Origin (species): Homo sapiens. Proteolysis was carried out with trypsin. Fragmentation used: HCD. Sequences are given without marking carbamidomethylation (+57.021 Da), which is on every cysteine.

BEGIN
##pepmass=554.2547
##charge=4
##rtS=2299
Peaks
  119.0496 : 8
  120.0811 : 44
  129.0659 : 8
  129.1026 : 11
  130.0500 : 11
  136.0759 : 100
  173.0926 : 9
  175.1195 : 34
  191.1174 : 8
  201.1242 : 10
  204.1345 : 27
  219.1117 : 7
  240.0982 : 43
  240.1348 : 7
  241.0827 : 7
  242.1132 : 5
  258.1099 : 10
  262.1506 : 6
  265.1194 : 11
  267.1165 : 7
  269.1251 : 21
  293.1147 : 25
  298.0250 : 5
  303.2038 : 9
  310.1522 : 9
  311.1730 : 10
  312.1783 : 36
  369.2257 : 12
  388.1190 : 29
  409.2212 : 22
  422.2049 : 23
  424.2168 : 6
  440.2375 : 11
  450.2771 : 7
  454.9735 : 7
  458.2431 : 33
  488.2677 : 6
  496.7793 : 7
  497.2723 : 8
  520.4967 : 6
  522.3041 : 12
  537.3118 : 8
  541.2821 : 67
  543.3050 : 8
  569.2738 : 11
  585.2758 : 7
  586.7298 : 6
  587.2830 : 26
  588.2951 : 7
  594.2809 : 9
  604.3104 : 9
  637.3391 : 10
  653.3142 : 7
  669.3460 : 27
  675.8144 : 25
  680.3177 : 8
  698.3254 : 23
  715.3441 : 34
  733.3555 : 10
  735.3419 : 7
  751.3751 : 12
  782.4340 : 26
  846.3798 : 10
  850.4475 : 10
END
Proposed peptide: EKAFEQMYEEM[Oxidation]LQTQHR
Estimated probability: 99%
Modified residues: oxidation on M11
Molecular formula: C94H144N26O32S2
Precursor error: +0.7 ppm
Bonds covered: 9 of 16
From protein: ATP-binding cassette sub-family B member 5 (ABCB5, Q2M3G0)
Location: 893-909
Protein's organism: Homo sapiens
Observed mass: 2212.990 Da
Peak annotations:
175.12,y1
312.18,y2
440.24,y3
541.28,y4
669.35,y5
782.43,y6
594.28,y9²⁺
675.81,y10²⁺
733.36,b6
585.28,y9-H2O²⁺
240.13,b2-H2O
311.17,b3-H2O
458.24,b4-H2O
587.28,b5-H2O
715.34,b6-H2O
846.38,b7-H2O
191.12,internal-AF-CO
219.11,internal-AF
240.10,internal-EQ-H2O
258.11,internal-EQ
265.12,internal-YE-CO
293.11,internal-YE
120.08,Imm-F
136.08,Imm-Y